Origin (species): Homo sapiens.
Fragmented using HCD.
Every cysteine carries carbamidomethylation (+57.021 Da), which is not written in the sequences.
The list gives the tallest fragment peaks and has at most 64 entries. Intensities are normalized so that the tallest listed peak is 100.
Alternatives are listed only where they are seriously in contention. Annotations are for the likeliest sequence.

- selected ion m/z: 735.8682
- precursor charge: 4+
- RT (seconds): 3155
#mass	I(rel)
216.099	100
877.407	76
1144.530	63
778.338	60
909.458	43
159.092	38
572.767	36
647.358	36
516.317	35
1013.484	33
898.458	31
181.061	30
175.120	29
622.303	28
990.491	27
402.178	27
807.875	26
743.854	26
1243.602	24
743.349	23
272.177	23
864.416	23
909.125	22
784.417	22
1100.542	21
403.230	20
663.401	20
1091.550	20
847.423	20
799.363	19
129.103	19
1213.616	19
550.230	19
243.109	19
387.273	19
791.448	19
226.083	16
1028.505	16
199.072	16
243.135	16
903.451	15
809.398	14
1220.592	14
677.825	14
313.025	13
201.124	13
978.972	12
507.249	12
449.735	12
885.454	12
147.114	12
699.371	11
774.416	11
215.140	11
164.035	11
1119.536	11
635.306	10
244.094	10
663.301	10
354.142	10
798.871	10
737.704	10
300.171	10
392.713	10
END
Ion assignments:
175.120  y1 +R
387.273  y3 +LV
516.317  y4 +E
647.358  y5 +M
784.417  y6 +H
392.713  y6 2+
898.458  y7 +N
449.735  y7 2+
1013.484  y8 +D
507.249  y8 2+
1144.530  y9 +M
572.767  y9 2+
1243.602  y10 +V
622.303  y10 2+
743.349  y12 2+ +NQ
807.875  y13 2+ +E
864.416  y14 2+ +L
737.704  y18 3+
677.825  y11-NH3 2+
798.871  y13-H2O 2+
799.363  y13-NH3 2+
743.854  y12 2+ iso1
Leading candidate: TEEEKIRVDILENQVMDNHMELVR (confidence 90%)
Theoretical neutral mass: 2939.4481 Da | Explained intensity: 37% | Bonds covered: 13 of 23 | Protein's organism: Homo sapiens | Measured neutral mass: 2939.444 Da | Order not fixed by the main ion series: T1-I6, R7-I10, N13-Q14, L22-V23